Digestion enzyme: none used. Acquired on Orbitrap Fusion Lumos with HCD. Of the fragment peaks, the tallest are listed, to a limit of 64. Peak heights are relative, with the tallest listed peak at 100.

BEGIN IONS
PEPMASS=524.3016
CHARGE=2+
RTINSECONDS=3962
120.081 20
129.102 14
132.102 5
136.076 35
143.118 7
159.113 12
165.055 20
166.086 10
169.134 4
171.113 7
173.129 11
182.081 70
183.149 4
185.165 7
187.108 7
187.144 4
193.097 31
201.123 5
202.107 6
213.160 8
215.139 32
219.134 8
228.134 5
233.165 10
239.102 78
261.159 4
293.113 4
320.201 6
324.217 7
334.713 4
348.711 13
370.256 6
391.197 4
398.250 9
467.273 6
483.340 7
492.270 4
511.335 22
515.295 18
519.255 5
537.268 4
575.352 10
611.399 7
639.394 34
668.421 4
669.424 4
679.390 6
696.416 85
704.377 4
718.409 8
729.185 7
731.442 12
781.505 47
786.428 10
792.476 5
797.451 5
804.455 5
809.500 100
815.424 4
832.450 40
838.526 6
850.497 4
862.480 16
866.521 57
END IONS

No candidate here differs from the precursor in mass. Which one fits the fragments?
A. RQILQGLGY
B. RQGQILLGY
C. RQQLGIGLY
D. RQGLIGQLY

Best fit: A
The number of matched b and y ions is 11 for A, 6 for B, 4 for C and 2 for D.

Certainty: 99%
Ions assigned: imm(Y) at 136.076, internal-GL-CO at 143.118, internal-GL at 171.113, y1 at 182.081, internal-GLG at 228.134, y2 at 239.102, b5 2+ at 320.201, b6 2+ at 348.711, a3 at 370.256, y4-H2O at 391.197, b3 at 398.250, a4 at 483.340, b4 at 511.335, prec-H2O 2+ at 515.295, y5 at 537.268, a5 at 611.399, b5 at 639.394, a6 at 668.421, b6-NH3 at 679.390, b6 at 696.416, a7 at 781.505, b7-NH3 at 792.476, b7 at 809.500, a8 at 838.526, b8 at 866.521